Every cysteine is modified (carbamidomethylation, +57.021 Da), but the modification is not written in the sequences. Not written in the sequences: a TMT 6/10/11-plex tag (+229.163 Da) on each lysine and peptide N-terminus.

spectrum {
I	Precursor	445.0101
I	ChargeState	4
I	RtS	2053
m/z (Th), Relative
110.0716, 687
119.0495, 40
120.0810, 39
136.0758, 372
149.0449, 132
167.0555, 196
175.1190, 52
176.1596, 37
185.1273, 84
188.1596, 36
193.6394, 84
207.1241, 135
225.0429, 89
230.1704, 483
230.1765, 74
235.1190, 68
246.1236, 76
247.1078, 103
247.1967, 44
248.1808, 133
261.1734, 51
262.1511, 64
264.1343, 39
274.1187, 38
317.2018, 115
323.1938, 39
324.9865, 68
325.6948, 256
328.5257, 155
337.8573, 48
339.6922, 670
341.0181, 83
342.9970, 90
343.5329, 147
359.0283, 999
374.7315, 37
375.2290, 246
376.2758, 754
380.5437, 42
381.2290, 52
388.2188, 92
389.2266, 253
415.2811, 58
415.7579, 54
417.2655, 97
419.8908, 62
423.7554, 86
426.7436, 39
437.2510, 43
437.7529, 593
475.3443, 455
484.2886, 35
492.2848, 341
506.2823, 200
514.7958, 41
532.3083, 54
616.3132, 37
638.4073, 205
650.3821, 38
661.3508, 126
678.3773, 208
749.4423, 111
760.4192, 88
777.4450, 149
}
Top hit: RYEVPHQYVK (confidence 0.99)
Modifications: only the fixed ones | Share of listed intensity explained: 56% | Bond coverage: 8 of 9 | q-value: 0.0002 | Taxon: Homo sapiens | Order not shown by the fragments: Y2-E3
Assigned peaks:
  376.2758 y1
  110.0716 immonium H
  339.6922 b3(2+)
  437.7529 b5(2+)
  230.1704 tag ion
  475.3443 y2
  136.0758 immonium Y
  389.2266 b4(2+)
  678.3773 b3
  638.4073 y3
  506.2823 b6(2+)
  777.4450 b4
  207.1241 int(PH-CO)
  661.3508 b3-NH3
  749.4423 y4-NH3
  760.4192 b4-NH3
  193.6394 b1(2+)
  235.1190 int(PH)
  532.3083 b2-NH3
  337.8573 b6(3+)
  380.5437 b7(3+)
  650.3821 a3

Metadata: organism=Homo sapiens. Recorded for this sample: run type: fraction series; material: cells; fraction: 5. Proteolytic enzyme: trypsin. Instrument and fragmentation method: Q Exactive HF, HCD.